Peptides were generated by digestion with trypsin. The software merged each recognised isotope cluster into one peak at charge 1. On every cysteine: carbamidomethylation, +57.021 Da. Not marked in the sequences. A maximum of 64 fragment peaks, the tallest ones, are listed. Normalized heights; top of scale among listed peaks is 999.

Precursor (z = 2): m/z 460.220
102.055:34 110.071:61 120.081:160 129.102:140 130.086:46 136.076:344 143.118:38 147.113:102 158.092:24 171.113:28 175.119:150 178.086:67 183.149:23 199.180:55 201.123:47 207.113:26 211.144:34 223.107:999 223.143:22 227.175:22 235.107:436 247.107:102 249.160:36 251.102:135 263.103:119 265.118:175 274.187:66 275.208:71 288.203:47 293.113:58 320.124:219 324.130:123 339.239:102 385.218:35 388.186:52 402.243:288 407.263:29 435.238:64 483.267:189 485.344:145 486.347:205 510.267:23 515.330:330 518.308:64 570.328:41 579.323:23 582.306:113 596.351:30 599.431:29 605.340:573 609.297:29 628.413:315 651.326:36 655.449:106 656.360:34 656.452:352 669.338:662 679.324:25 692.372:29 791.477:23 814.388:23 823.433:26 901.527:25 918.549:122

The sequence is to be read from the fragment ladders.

The precursor is at m/z 460.220, its charge is 2+, and its neutral mass is 918.425 Da.

From a start of water plus a proton (19.018), the y ions read from the C-terminal end:
y1 175.119: +156.101 = R
y2 288.203: +113.084 = L/I
y3 435.238: +147.035 = M(+15.99)
y4 582.306: +147.068 = F
y5 669.338: +87.032 = S
Mass difference, last y ion to MH+: 250.09 = perhaps S + Y (order unknown)

Combined: [250.09 Da]SFM[+15.9949]LR. These steps give only the mass of each gap. Any L could be I.

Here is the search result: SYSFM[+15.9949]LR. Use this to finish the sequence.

Gap 250.09 -> SY (250.095)
Whole peptide: calculated 918.427 Da, measured 918.425.

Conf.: 0.99
Fragment annotation: 223.107 (a2), 669.338 (y5), 605.340 (y5-CH4SO), 136.076 (imm Y), 320.124 (b3-H2O), 120.081 (imm F), 175.119 (y1), 251.102 (b2), 582.306 (y4), 518.308 (y4-CH4SO), 435.238 (y3), 288.203 (y2), 651.326 (y5-H2O), 158.092 (y1-NH3), 814.388 (y6-H2O)